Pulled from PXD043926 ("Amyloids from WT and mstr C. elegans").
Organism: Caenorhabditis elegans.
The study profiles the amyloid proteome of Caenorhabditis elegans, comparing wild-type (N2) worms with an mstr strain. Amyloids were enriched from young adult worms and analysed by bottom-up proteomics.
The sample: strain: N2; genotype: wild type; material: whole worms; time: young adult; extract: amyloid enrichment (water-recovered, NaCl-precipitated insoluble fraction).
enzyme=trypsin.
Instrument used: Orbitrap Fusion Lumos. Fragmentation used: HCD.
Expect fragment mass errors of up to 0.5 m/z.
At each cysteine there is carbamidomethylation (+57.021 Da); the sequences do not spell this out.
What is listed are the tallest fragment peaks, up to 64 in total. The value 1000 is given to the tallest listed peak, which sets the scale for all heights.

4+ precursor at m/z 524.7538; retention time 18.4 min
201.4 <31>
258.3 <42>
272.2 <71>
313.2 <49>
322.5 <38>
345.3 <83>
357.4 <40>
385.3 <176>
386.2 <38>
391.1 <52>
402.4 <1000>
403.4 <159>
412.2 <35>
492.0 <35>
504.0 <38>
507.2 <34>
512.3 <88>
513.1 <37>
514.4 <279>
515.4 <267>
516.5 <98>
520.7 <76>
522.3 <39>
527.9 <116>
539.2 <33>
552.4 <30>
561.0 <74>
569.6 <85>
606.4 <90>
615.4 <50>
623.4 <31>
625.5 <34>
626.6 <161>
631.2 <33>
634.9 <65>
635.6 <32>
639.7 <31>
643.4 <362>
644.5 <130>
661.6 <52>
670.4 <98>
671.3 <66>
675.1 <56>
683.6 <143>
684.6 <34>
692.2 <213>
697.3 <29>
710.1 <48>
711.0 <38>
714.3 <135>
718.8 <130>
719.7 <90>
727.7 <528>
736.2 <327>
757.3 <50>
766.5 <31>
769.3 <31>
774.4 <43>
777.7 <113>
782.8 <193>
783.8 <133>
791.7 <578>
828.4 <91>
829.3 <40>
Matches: {"RDLEEANMNHENQLGGLR": "99%"}
Modified residues: none
Elemental formula: C84H138N30O31S
Monoisotopic mass: 2094.9865 Da
Precursor error: -0.2 ppm
Share of listed intensity explained: 60%
From protein: Myosin-4 (unc-54, P02566)
Position in protein: 1185-1202
Protein's organism: Caenorhabditis elegans
Order not shown by the fragments: R1-D2, E5-A6, H10-E11, N12-Q13, G16-R18
Identified fragments: b_2 at 272.2, y_3 at 345.3, b_3 at 385.3, b_3 13C at 386.2, y_4 at 402.4, y_4 13C at 403.4, y_9++ at 512.3, b_4 at 514.4, y_5 at 515.4, y_5 13C at 516.5, y_10++ at 569.6, y_11++ at 634.9, b_5 or y_6 at 643.4, b_11++ at 670.4, y_12++ at 692.2, b_6 at 714.3, y_13++ or b_12++ at 727.7, b_13++ or y_14++ at 791.7, b_7 at 828.4, b_7 13C at 829.3